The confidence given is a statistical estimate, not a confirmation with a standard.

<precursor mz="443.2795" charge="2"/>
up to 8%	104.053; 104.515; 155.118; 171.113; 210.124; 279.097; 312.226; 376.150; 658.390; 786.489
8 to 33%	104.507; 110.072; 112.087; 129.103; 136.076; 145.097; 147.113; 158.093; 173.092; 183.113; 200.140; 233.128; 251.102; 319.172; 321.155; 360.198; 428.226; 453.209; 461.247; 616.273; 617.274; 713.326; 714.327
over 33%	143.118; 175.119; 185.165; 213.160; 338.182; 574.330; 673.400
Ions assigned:
  175.119 y1
  360.198 y4
  461.247 y5
  574.330 y6
  673.400 y7
  786.489 y8
  213.160 b2
  312.226 b3
  158.093 y1-NH3
  185.165 a2
  112.087 Imm-R-NH3
Assignment: VLVLTGAGR
Confidence: 99%
Modified residues: none
Mass error: +0.1 ppm
Share of listed intensity explained: 43%
Bonds covered: 6 of 8
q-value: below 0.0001
Protein: Phenylacetate degradation enoyl-CoA hydratase PaaB (paaB, A0ABR4RB98)
Location: 50-58
Protein's organism: Bordetella bronchiseptica
Observed mass: 884.544 Da

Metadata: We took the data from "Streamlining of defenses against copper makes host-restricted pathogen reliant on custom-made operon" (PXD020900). Sample origin: Bordetella bronchiseptica. Recorded for this sample: material: cells; medium: Stainer-Scholte medium. Protease: trypsin. What were the spectra measured on? Q Exactive.